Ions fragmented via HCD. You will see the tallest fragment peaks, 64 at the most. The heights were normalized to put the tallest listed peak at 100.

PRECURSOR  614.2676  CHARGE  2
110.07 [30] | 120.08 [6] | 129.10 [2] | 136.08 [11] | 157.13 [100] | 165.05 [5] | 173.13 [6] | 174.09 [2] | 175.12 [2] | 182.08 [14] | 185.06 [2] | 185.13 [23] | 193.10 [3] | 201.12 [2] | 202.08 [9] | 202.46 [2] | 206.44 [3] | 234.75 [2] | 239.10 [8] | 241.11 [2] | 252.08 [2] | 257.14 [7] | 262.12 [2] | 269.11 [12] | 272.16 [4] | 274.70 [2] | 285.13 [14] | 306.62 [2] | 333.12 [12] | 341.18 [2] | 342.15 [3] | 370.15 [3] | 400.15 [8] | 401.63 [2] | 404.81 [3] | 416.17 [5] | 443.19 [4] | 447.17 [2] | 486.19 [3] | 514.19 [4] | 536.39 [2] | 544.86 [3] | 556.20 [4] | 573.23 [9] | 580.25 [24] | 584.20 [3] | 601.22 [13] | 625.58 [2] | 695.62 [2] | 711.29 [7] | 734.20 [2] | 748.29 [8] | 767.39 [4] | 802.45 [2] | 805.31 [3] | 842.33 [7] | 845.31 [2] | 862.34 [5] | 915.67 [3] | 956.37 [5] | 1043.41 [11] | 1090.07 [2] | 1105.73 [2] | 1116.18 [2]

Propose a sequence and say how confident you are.
ALSNMMHFGGY, 0.99

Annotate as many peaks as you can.
110.07 immonium H, 120.08 immonium F, 136.08 immonium Y, 157.13 a2, 173.13 int(LS-CO), 174.09 int(SN-CO), 182.08 y1, 185.13 b2, 201.12 int(LS), 202.08 int(SN), 239.10 y2, 241.11 int(MH-CO), 257.14 int(HF-CO), 262.12 int(FGG), 269.11 int(MH), 272.16 b3, 285.13 int(HF), 333.12 int(SNM), 342.15 int(HFG), 400.15 int(MMH), 416.17 int(MHF), 443.19 y4, 514.19 int(NMMH), 580.25 y5, 711.29 y6, 842.33 y7, 956.37 y8, 1043.41 y9

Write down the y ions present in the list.
y1, y2, y4, y5, y6, y7, y8 and y9.

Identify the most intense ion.
The peak at m/z 157.13 is the ion a2, which here means the first 2 residues (AL), charge 1+, minus CO.

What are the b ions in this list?
b2 and b3.

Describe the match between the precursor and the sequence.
-0.5 ppm, based on a calculated m/z of 614.2679.